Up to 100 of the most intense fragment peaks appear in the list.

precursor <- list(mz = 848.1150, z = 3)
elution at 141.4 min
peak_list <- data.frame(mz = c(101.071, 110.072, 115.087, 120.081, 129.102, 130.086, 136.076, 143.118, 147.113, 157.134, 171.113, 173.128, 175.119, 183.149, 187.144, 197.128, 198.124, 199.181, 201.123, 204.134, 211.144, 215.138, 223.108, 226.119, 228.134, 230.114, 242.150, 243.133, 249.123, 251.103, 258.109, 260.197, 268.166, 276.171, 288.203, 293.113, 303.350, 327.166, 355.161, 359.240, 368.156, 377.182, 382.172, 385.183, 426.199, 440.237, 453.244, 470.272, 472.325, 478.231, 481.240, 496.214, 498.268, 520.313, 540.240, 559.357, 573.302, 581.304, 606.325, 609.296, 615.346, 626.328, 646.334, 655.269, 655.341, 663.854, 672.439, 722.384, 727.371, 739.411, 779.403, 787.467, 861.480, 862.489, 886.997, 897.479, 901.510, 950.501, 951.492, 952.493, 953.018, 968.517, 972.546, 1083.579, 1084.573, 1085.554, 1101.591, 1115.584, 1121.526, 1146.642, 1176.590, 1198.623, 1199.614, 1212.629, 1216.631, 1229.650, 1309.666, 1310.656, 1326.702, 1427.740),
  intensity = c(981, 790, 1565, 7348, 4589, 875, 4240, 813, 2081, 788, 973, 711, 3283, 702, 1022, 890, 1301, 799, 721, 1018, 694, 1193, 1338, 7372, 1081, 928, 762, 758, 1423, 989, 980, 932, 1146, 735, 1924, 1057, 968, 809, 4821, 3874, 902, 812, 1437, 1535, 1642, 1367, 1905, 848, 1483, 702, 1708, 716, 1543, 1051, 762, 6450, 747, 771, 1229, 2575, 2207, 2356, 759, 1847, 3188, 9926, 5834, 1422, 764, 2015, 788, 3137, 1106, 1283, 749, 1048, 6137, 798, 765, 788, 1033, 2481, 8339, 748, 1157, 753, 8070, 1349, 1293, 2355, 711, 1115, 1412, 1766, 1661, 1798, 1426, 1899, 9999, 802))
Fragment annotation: immonium Q = 101.071 | immonium F = 120.081 | a_2 = 143.118 | b_2 = 171.113 | int. IS-CO = 173.128 | y_1 = 175.119 | int. IT-CO = 187.144 | int. IT-H2O = 197.128 | int. PQ-CO = 198.124 | int. IS = 201.123 | int. IT = 215.138 | int. PQ = 226.119 | b_3 = 228.134 | int. TGA = 230.114 | int. QI = 242.150 | int. FT = 249.123 | int. QE = 258.109 | y_2 = 288.203 | int. TPQ = 327.166 | int. PQE = 355.161 | y_3 = 359.240 | int. TGAF = 377.182 | b_5-NH3 = 382.172 | int. PQEA = 426.199 | a_6 = 470.272 | y_4 = 472.325 | b_6-NH3 = 481.240 | b_6 = 498.268 | int. PQEAN = 540.240 | y_5 = 559.357 | y_11-H2O 2+ = 606.325 | b_7-NH3 = 609.296 | b_7 = 626.328 | int. PQEAND = 655.269 | y_12-NH3 2+ = 655.341 | y_12 2+ = 663.854 | y_6 = 672.439 | b_8-NH3 = 722.384 | b_8 = 739.411 | y_14-NH3 2+ = 779.403 | y_7 = 787.467 | b_10 = 897.479 | y_8 = 901.510 | b_11-H2O = 950.501 | b_11-NH3 = 951.492 | b_11-NH3 M+1 = 952.493 | b_11 = 968.517 | y_9 = 972.546 | y_10-H2O = 1083.579 | y_10-NH3 = 1084.573 | y_10 = 1101.591 | b_12 = 1115.584 | b_13-H2O = 1198.623 | b_13-NH3 = 1199.614 | y_11-NH3 = 1212.629 | b_13 = 1216.631 | y_11 = 1229.650 | y_12-NH3 = 1309.666 | y_12 = 1326.702 | y_13 = 1427.740
Assignment: IGGGNVQITGAFTPQEANDISIALR 99%
Modified residues: none
Formula: C110H180N32O37
Calculated mass: 2541.3187 Da
Mass error: +1.8 ppm
Share of listed intensity explained: 74%
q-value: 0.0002
Measured neutral mass: 2541.323 Da

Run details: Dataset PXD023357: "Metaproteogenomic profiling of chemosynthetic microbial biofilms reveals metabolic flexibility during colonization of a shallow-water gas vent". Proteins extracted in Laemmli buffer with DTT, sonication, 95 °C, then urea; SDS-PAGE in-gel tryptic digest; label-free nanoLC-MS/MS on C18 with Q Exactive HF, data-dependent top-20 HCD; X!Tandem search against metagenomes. Conditions of this sample: organism: microbial mat metagenome (Epsilon- and Gammaproteobacteria); material: filamentous microbial biofilm; setting: shallow-water marine gas vent, about 3 m depth; extract: total protein, Laemmli buffer and urea, in-gel trypsin digest; method: label-free nanoLC-MS/MS, C18, Q Exactive HF, data-dependent acquisition. Proteolysis was carried out with trypsin.